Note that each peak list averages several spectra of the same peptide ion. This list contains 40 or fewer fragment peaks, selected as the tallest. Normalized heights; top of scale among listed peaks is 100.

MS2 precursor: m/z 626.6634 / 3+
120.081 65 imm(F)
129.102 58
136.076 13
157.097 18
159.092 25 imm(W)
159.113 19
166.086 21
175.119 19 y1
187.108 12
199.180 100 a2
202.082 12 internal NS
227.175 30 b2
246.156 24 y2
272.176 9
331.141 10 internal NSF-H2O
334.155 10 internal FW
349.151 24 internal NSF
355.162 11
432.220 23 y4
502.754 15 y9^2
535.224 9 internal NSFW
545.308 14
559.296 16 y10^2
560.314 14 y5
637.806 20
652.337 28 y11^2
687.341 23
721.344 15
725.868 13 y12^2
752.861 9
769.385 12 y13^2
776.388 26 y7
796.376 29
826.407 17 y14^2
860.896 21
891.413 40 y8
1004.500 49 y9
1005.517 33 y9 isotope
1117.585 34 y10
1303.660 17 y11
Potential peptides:
  LLNSFWLLDSEKGEAR (99%)
Modified residues: none
Formula: C85H132N22O26
Intensity explained: 70%
Species: Escherichia coli

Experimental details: Sample source (organism): Escherichia coli. The peptide ions were fragmented by HCD.